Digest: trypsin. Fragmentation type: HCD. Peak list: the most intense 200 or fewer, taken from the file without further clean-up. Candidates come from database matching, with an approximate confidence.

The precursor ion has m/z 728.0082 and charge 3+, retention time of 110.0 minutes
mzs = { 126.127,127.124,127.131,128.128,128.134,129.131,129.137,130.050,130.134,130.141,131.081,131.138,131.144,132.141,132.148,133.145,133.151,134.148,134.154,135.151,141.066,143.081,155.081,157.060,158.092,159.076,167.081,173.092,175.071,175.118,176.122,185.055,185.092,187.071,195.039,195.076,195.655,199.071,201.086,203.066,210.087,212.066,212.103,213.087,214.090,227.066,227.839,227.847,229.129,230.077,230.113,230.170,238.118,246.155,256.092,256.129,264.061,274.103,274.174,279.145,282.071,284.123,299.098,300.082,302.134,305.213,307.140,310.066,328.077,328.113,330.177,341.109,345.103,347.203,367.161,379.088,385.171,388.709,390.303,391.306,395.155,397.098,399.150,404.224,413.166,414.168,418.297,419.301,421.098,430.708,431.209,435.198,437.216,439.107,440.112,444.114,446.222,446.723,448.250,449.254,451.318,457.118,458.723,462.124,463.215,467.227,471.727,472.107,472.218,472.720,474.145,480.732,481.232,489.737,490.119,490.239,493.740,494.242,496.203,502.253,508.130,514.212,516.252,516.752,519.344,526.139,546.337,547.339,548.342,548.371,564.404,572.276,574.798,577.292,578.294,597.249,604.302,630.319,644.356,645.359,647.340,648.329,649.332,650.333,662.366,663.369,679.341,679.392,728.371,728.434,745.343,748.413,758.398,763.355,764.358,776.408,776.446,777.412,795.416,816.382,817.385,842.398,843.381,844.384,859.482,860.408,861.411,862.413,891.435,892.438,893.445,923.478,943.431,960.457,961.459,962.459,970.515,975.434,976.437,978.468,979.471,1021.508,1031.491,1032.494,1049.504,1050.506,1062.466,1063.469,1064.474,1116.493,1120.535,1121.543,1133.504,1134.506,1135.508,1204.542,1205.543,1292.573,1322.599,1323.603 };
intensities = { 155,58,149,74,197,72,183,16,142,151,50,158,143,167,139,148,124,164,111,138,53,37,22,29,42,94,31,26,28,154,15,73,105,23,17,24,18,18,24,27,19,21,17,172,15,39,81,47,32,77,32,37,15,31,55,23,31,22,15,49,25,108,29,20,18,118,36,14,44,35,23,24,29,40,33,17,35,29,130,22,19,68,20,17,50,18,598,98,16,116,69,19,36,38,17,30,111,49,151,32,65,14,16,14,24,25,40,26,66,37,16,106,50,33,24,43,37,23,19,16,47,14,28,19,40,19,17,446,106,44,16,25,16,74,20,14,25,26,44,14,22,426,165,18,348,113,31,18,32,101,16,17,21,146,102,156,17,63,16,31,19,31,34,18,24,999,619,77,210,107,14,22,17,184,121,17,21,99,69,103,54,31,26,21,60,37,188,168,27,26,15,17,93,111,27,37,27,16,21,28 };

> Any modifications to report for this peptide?
Yes. What should be reported: a TMTpro tag on the N-terminus.

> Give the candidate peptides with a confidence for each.
1. [TMTpro]-LEDNDSAASDPDAETTAR 99%

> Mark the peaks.
126.127  reporter ion
127.124  reporter ion
127.131  reporter ion
128.128  reporter ion
128.134  reporter ion
129.131  reporter ion
129.137  reporter ion
130.134  reporter ion
130.141  reporter ion
131.081  internal SA-CO
131.138  reporter ion
131.144  reporter ion
132.141  reporter ion
132.148  reporter ion
133.145  reporter ion
133.151  reporter ion
134.148  reporter ion
134.154  reporter ion
135.151  reporter ion
141.066  internal SA-H2O
143.081  internal AA
155.081  internal TA-H2O
158.092  y(1)-NH3
159.076  internal SA
173.092  internal TA
175.071  internal DS-CO
175.118  y(1)
176.122  y(1) isotope
185.055  internal DS-H2O
185.092  internal DP-CO
187.071  internal DA
201.086  internal AE
203.066  internal DS
212.103  internal SAA-H2O
213.087  internal DP
214.090  internal DP isotope
229.129  y(2)-NH3
230.077  internal DN
230.113  internal SAA
246.155  y(2)
256.092  internal DSA-H2O
274.103  internal DSA
284.123  internal PDA
302.134  internal AET
305.213  whole tag
328.113  internal DPD
330.177  y(3)-NH3
345.103  internal DND
347.203  y(3)
390.303  a(1)
391.306  a(1) isotope
399.150  internal DPDA
413.166  internal PDAE
414.168  internal PDAE isotope
418.297  b(1)
419.301  b(1) isotope
430.708  y(8)++
431.209  y(8)++ isotope
448.250  y(4)
449.254  y(4) isotope
474.145  internal EDND
514.212  internal PDAET
519.344  a(2)
547.339  b(2)
548.342  b(2) isotope
577.292  y(5)
578.294  y(5) isotope
630.319  y(6)-H2O
644.356  b(3)-H2O
645.359  b(3)-H2O isotope
648.329  y(6)
649.332  y(6) isotope
650.333  y(6) 2nd isotope
662.366  b(3)
663.369  b(3) isotope
745.343  y(7)-H2O
748.413  a(4)
758.398  b(4)-H2O
763.355  y(7)
764.358  y(7) isotope
776.408  b(4)
777.412  b(4) isotope
842.398  y(8)-H2O
843.381  y(8)-NH3
844.384  y(8)-NH3 isotope
860.408  y(8)
861.411  y(8) isotope
862.413  y(8) 2nd isotope
891.435  b(5)
892.438  b(5) isotope
893.445  b(5) 2nd isotope
960.457  b(6)-H2O
961.459  b(6)-H2O isotope
962.459  b(6)-H2O 2nd isotope
975.434  y(9)
976.437  y(9) isotope
978.468  b(6)
979.471  b(6) isotope
1021.508  a(7)
1031.491  b(7)-H2O
1032.494  b(7)-H2O isotope
1049.504  b(7)
1050.506  b(7) isotope
1062.466  y(10)
1063.469  y(10) isotope
1064.474  y(10) 2nd isotope
1120.535  b(8)
1121.543  b(8) isotope
1133.504  y(11)
1134.506  y(11) isotope
1135.508  y(11) 2nd isotope
1204.542  y(12)
1205.543  y(12) isotope
1322.599  b(10)
1323.603  b(10) isotope

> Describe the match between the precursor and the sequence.
That is an error of +1.5 ppm, since the calculated m/z is 728.0071.

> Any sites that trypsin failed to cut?
There are none.

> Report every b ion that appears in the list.
b1, b2, b3, b4, b5, b6, b7, b8 and b10.

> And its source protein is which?
Centrosomal protein of 41 kDa (CEP41, Q9BYV8), residues 91 to 108.